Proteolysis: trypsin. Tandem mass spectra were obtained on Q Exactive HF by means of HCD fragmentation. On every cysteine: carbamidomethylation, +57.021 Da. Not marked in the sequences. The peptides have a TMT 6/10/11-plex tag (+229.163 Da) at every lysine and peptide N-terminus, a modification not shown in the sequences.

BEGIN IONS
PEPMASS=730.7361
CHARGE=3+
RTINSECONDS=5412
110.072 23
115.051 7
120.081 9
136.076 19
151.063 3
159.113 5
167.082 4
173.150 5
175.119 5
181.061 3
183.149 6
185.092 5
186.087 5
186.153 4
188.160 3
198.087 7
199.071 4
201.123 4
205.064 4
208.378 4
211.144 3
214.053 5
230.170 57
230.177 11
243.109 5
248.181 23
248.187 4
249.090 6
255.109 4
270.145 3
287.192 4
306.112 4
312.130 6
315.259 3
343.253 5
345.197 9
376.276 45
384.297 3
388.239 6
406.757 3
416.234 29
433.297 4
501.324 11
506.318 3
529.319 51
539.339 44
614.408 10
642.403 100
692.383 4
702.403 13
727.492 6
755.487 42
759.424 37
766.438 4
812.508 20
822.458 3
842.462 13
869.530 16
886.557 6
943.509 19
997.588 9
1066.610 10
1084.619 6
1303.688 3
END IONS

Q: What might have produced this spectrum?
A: GEILIGGQSVTM(+15.99)GYYK
Est. probability: 99%

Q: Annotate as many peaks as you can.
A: 376.276 y1 | 539.339 y2 | 702.403 y3 | 759.424 y4 | 287.192 b1 | 416.234 b2 | 529.319 b3 | 642.403 b4 | 755.487 b5 | 812.508 b6 | 869.530 b7 | 997.588 b8 | 1084.619 b9 | 842.462 y5-CH4SO | 943.509 y15-H2O++ | 1066.610 b9-H2O | 388.239 a2 | 501.324 a3 | 614.408 a4 | 727.492 a5 | 115.051 internal-GG | 186.087 internal-GQ | 201.123 internal-VT | 205.064 internal-M(+15.99)G | 243.109 internal-GGQ | 249.090 internal-TM(+15.99) | 306.112 internal-TM(+15.99)G | 136.076 Y immonium | 230.170 intact tag

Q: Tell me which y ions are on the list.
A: y1, y2, y3 and y4.

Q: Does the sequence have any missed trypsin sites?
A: No.